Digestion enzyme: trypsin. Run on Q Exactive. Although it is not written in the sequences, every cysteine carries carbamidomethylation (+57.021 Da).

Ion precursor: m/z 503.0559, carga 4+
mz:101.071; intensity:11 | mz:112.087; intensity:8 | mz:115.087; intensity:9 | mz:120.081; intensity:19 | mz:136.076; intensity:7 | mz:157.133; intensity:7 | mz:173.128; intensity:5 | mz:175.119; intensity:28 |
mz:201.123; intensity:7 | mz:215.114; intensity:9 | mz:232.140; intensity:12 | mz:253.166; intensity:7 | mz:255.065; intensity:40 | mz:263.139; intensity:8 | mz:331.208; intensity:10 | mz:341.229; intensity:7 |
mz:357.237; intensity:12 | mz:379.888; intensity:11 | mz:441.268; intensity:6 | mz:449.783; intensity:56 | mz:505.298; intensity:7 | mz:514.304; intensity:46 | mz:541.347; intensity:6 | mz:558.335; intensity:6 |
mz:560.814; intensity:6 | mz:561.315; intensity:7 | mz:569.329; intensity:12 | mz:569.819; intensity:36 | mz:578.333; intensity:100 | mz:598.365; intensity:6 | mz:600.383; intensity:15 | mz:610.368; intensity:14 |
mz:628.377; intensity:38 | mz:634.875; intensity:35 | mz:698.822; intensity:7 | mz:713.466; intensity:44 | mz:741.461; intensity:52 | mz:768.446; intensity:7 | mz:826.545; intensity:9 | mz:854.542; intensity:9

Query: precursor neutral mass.
2008.194 Da, calculated as (m/z − 1.00728) × 4.

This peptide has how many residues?
Length: 18 residues.

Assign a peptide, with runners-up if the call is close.
ALRLSSLLQEIRANLVGR
Posterior probability: 99%
Runners-up: none close

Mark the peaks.
101.07 [imm. Q]; 112.09 [imm. R-NH3]; 157.13 [a2]; 173.13 [LS-CO internal]; 175.12 [y1]; 201.12 [LS internal]; 215.11 [y2-NH3]; 232.14 [y2]; 331.21 [y3]; 341.23 [b3]; 441.27 [y8-NH3^2+]; 449.78 [y8^2+]; 505.30 [y9-H2O^2+]; 514.30 [y9^2+]; 541.35 [b5]; 558.34 [y5]; 569.33 [y10-H2O^2+]; 569.82 [y10-NH3^2+]; 578.33 [y10^2+]; 600.38 [a6]; 610.37 [b6-H2O]; 628.38 [b6]; 634.88 [y11^2+]; 713.47 [a7]; 741.46 [b7]; 768.45 [y7-NH3]; 826.55 [a8]; 854.54 [b8]

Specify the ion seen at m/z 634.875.
The identity of the m/z 634.875 peak is y11^2+: the last 11 residues (LQEIRANLVGR), charge 2+.

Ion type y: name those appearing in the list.
y1, y2, y3, y5, y8, y9, y10 and y11.

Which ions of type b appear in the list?
b3, b5, b6, b7 and b8.

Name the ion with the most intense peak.
The ion y10^2+ accounts for m/z 578.333: the last 10 residues (QEIRANLVGR), charge 2+.